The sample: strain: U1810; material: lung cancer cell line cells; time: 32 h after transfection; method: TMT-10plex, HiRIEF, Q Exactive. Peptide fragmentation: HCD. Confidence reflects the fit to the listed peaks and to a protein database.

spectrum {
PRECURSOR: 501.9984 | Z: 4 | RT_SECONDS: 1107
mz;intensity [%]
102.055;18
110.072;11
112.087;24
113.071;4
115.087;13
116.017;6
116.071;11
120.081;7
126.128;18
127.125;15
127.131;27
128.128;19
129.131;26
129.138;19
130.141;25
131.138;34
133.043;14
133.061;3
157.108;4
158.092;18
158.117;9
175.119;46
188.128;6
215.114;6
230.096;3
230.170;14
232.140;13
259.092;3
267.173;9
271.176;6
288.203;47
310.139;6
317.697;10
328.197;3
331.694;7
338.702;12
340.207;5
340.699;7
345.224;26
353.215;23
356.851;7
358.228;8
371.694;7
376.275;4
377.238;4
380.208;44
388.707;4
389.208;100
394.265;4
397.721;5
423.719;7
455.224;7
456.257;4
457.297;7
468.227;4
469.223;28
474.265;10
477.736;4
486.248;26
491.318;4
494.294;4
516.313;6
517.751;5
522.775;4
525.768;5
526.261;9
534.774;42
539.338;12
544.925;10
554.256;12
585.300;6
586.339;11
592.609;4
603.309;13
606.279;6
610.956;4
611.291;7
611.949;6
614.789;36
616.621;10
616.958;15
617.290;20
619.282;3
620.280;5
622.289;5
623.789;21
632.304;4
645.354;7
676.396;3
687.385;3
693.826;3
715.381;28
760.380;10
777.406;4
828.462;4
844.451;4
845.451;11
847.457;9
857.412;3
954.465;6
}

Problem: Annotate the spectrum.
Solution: imm E at 102.055, imm R-NH3 at 112.087, imm F at 120.081, imm C(cam) at 133.043, y1-H2O at 157.108, y1-NH3 at 158.092, y1 at 175.119, y2-NH3 at 215.114, y2 at 232.140, internal PPD at 310.139, y3-NH3 at 328.197, y3 at 345.224, y9³⁺ at 356.851, y6-NH3²⁺ at 371.694, y6²⁺ at 380.208, y4-H2O at 456.257, y4 at 474.265, y8-NH3²⁺ at 477.736, y8²⁺ at 486.248, y9-H2O²⁺ at 525.768, y9-NH3²⁺ at 526.261, y9²⁺ at 534.774, y5-H2O at 585.300, y14³⁺ at 592.609, y5 at 603.309, y10-NH3²⁺ at 606.279, b15³⁺ at 610.956, b15³⁺ 13C at 611.291, y10²⁺ at 614.789, y7-NH3 at 857.412, y8-NH3 at 954.465

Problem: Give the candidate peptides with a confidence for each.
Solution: TKFREDC(cam)PPDREELGR (90%)

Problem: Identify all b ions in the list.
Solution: b15.

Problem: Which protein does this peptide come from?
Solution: FAD-linked sulfhydryl oxidase ALR (GFER, P55789), residues 89 to 104.

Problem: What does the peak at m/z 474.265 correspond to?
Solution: The peak at m/z 474.265 is the ion y4, which here means the last 4 residues (ELGR), charge 1+.

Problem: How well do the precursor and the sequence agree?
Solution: +8.1 ppm, based on a calculated m/z of 501.9944.